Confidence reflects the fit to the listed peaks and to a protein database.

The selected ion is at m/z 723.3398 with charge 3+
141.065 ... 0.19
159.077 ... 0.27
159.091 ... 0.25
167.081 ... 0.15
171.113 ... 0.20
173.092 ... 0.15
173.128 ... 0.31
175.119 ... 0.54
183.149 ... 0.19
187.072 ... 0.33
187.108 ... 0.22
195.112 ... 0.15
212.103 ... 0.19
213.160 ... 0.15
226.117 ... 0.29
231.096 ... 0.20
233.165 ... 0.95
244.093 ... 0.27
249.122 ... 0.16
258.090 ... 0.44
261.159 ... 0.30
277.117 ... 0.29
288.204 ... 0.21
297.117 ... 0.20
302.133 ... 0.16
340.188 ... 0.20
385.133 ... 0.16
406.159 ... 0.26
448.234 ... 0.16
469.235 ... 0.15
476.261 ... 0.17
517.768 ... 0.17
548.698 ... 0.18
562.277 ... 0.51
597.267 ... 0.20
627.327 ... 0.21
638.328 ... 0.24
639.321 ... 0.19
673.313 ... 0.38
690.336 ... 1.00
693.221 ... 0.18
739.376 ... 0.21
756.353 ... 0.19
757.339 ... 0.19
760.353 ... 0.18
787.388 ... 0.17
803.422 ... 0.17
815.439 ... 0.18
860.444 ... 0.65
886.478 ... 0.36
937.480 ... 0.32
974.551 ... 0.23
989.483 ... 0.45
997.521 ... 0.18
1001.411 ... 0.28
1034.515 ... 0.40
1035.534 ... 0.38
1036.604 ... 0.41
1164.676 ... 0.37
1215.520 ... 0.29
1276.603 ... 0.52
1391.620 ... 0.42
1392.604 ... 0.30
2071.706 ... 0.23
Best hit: IFEEMKNGTEEGLQNC[Carbamidomethyl]IR
How sure: 99%
PTMs: carbamidomethylation on C16; Molecular formula: C90H146N26O32S2; Calculated mass: 2167.0038 Da; Precursor mass error: -2.9 ppm; Intensity explained: 33%; Bonds covered: 10 of 17; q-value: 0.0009; Organism: Madurella mycetomatis; Measured neutral mass: 2166.998 Da; Order not fixed by the main ion series: I1-F2, E3-N7, G8-E10
Assigned peaks: y1+ = 175.119 | y2+ = 288.204 | y3+ = 448.234 | y4+ = 562.277 | y5+ = 690.336 | y6+ = 803.422 | y7+ = 860.444 | y8+ = 989.483 | y11+ = 1276.603 | b2+ = 261.159 | y5-NH3+ = 673.313 | a2+ = 233.165 | int FEE = 406.159

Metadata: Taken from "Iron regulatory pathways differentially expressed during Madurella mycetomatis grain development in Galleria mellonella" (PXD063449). The sample was obtained from Madurella mycetomatis. Mycelia grown 7 days in iron-deplete medium, ground in liquid nitrogen, SDS lysis, FASP tryptic digest; 250 ng peptides on Dionex RSLCnano with Q Exactive, 2 h 13 min gradient, Top15 DDA; Proteome Discoverer search. The sample: strain: MM55; material: mycelia; treatment: iron limitation; time: 7 days; medium: iron-deplete yeast nitrogen base with glucose and glutamine, pH 6.5; extract: SDS lysate, FASP tryptic digest. Digestion enzyme: trypsin. The instrument in this experiment was Q Exactive; ions were fragmented by HCD.